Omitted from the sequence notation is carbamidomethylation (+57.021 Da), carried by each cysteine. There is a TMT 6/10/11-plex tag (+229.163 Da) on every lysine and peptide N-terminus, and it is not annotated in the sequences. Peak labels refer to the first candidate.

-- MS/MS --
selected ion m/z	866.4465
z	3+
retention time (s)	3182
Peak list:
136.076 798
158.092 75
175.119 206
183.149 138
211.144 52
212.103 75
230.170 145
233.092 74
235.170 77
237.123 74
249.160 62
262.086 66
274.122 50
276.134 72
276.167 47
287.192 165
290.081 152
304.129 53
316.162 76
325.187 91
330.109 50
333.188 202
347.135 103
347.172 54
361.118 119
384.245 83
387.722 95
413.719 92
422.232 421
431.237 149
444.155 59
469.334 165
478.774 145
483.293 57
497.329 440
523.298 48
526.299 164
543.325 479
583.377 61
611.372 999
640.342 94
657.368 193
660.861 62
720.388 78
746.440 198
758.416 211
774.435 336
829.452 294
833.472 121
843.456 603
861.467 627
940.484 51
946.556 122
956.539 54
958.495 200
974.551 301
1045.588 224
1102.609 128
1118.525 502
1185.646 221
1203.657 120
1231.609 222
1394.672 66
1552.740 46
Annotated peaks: 611.372 b(4) | 136.076 immonium Y | 861.467 b(6) | 843.456 b(6)-H2O | 1118.525 y(10) | 543.325 y(5) | 497.329 b(3) | 774.435 b(5) | 974.551 b(7) | 829.452 y(8) | 1045.588 b(8) | 1231.609 y(11) | 1185.646 b(10)-H2O | 758.416 y(7) | 175.119 y(1) | 333.188 y(3) | 958.495 y(9) | 746.440 a(5) | 657.368 y(6) | 469.334 a(3) | 287.192 b(1) | 526.299 y(5)-NH3 | 290.081 int. CE | 230.170 intact tag | 183.149 int. PI-CO | 1102.609 b(9) | 946.556 a(7) | 833.472 a(6) | 1203.657 b(10) | 361.118 int. CEA | 640.342 y(6)-NH3 | 325.187 int. PIN | 384.245 b(2) | 316.162 y(3)-NH3 | 158.092 y(1)-NH3 | 212.103 int. NP | 1394.672 y(12) | 262.086 int. CE-CO | 583.377 a(4) | 956.539 b(7)-H2O | 211.144 int. PI | 940.484 y(9)-H2O | 274.122 int. IC | 276.167 y(2) | 1552.740 y(14)
Candidate: GPINYSLAGTYICEATNPIGTR [99%]
Calculated mass: 2596.3158 Da
Intensity explained: 84%
Residues whose order the peaks leave open: P18-I19

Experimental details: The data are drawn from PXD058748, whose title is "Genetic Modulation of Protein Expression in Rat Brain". The material is from Rattus norvegicus. Sample conditions: material: whole brain. Proteolysis: trypsin. Instrument: Orbitrap Fusion (fragmentation by HCD).